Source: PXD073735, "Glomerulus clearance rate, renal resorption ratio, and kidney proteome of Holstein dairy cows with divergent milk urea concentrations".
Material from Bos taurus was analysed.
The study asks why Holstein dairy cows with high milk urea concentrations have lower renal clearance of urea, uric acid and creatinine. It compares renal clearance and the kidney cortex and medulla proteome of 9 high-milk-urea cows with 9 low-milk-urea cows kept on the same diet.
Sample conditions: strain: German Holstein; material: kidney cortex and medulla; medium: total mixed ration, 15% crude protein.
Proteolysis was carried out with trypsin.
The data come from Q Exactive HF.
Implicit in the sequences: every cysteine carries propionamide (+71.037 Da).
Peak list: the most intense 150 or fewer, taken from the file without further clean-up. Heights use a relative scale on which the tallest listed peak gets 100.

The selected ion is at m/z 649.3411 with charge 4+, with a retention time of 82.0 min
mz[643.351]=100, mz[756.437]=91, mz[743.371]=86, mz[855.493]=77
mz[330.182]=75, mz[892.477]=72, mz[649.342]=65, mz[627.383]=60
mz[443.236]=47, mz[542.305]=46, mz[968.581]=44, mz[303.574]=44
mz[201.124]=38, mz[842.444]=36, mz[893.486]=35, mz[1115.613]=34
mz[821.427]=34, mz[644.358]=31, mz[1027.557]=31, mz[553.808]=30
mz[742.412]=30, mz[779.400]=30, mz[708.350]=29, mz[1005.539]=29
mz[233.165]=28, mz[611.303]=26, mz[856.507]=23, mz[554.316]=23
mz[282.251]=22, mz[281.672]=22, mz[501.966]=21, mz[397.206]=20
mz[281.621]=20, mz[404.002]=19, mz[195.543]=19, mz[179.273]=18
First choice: IPADVDPLAITSSLSSDGVLTVNGPR (probable, 90%)
Mods: none
Chemical formula: C112H188N30O40
Precursor mass error: -9.5 ppm
Matched intensity: 49%
Bond coverage: 10 of 25
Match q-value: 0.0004
Protein match: Alpha-crystallin B chain (CRYAB, P02510)
Position in protein: 124-149
Protein's organism: Bos taurus
Neutral mass: 2593.335 Da
Order not fixed by the main ion series: I1-D4, V5-D6, L8-A9, I10-S16, D17-G18, N23-R26
Matched peaks:
- y4+, 443.236
- y5+, 542.305
- y6+, 643.351
- y7+, 756.437
- y8+, 855.493
- y10+, 1027.557
- b4+, 397.206
- b6+, 611.303
- b7+, 708.350
- b9+, 892.477
- prec++++, 649.342
- int(SL), 201.124
- y6+ isotope, 644.358
- b9+ isotope, 893.486